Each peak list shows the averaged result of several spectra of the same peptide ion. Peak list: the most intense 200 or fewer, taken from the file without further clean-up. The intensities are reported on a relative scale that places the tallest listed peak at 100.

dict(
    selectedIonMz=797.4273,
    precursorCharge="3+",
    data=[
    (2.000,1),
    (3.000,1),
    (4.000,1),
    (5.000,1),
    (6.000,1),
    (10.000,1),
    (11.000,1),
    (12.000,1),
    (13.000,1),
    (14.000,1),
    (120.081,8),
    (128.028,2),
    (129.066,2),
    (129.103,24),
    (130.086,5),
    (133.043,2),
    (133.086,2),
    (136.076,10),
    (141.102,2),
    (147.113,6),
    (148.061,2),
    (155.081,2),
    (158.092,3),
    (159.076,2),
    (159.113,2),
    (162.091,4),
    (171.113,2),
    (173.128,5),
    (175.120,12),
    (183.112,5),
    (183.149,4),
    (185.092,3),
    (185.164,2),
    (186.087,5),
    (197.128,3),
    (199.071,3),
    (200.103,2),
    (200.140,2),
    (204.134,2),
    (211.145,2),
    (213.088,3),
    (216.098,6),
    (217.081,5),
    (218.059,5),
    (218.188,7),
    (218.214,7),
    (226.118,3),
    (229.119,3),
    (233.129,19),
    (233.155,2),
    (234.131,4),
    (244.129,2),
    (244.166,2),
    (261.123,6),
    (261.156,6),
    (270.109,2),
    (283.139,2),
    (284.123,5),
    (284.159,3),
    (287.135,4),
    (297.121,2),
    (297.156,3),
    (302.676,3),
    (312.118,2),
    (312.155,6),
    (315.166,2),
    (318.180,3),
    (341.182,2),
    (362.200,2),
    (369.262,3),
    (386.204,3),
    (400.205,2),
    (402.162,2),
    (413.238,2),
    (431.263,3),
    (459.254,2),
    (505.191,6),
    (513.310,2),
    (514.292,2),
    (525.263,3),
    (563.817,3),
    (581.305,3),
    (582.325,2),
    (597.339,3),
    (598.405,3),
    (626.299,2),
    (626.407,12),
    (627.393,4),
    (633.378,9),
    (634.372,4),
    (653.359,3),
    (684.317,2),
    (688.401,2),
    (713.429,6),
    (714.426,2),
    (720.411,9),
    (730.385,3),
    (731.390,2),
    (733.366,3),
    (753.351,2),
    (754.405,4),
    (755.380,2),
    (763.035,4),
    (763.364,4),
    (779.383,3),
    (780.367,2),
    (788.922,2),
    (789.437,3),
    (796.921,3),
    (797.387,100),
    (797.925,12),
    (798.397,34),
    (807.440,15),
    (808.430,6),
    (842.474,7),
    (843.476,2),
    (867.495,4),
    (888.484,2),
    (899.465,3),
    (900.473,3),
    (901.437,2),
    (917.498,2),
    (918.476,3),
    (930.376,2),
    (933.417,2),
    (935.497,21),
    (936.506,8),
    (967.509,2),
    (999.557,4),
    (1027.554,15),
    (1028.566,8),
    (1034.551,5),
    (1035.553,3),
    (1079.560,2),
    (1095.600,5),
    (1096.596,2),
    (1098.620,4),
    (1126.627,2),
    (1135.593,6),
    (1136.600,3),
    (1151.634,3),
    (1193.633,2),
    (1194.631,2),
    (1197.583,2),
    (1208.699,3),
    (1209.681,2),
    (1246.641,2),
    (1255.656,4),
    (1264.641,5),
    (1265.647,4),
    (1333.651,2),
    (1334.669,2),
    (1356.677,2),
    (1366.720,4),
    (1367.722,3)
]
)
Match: RIVSGISEGQVETVQSSPITFR
Match confidence: 0.99
Modified residues: none | Formula: C103H172N30O35 | Explained intensity: 32% | Order taken from the database: R1-V3, S4-G5, P18-F21
Annotation: 935.50 y8, 807.44 y7, 1027.55 b10, 626.41 b6, 175.12 y1, 720.41 y6, 633.38 y5, 120.08 Imm-F, 1028.57 b10 iso1, 936.51 y8 iso1, 842.47 b8, 1135.59 y10, 808.43 y7 iso1, 713.43 b7, 1034.55 y9, 1264.64 y11, 634.37 y5 iso1, 1098.62 a11, 1265.65 y11 iso1, 1255.66 b12, 999.56 a10, 918.48 y8-NH3, 563.82 b11^2, 369.26 b3, 1136.60 y10 iso1, 598.41 a6, 899.47 b9, 297.16 int VQS-H2O, 1035.55 y9 iso1, 158.09 y1-NH3, 226.12 int VSG-H2O, 789.44 y7-H2O, 900.47 b9 iso1, 1126.63 b11, 843.48 b8 iso1, 513.31 b5, 244.13 int VSG, 1356.68 b13, 514.29 b10^2, 459.25 y8-H2O^2, 402.16 int SEGQ, 315.17 int VQS, 714.43 b7 iso1, 917.50 y8-H2O, 1246.64 y11-H2O, 413.24 b8-NH3^2

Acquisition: Taxon: Escherichia coli. Spectra were acquired by HCD fragmentation.